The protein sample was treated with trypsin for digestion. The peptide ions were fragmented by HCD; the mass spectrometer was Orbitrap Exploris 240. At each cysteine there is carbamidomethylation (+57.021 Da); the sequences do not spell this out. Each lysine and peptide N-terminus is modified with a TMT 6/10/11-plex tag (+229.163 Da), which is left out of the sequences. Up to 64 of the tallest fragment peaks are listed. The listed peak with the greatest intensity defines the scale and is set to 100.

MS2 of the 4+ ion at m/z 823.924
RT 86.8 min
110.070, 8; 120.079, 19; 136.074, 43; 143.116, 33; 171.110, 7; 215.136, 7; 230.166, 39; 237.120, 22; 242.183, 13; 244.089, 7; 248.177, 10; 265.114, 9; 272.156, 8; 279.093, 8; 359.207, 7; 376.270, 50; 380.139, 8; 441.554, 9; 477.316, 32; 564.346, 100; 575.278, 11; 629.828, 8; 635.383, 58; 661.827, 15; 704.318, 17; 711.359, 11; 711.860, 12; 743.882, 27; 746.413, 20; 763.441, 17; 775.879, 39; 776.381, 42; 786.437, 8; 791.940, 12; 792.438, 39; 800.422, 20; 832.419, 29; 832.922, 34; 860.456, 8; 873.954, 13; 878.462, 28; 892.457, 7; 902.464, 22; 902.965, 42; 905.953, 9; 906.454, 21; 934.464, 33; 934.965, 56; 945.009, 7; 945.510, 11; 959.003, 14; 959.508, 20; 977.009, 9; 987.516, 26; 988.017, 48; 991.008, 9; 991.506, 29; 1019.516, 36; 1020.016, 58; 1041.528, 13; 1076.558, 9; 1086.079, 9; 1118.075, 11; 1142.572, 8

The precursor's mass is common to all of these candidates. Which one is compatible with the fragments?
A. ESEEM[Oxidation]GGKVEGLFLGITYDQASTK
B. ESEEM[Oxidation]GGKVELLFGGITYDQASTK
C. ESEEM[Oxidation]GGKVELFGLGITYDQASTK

The answer is C.

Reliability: very high, 99%
Peak annotations:
120.079  immonium F
136.074  immonium Y
143.116  internal GL-CO
171.110  internal GL
215.136  internal IT
230.166  cleaved tag
237.120  internal TY-CO
244.089  internal DQ
265.114  internal TY
272.156  internal GIT
279.093  internal YD
359.207  b1
376.270  y1
380.139  internal TYD
477.316  y2
564.346  y3
575.278  b3
635.383  y4
661.827  b8 2+
704.318  b4
711.359  b9 2+
711.860  b9 2+ isotope
746.413  y5-NH3
763.441  y5
775.879  b10 2+
776.381  b10 2+ isotope
832.419  b11 2+
832.922  b11 2+ isotope
860.456  y6-H2O
878.462  y6
905.953  b12 2+
934.464  b13 2+
934.965  b13 2+ isotope
977.009  y16-H2O 2+
991.008  b14 2+
1019.516  b15 2+
1020.016  b15 2+ isotope
1041.528  y7
1118.075  b17-NH3 2+
1142.572  y8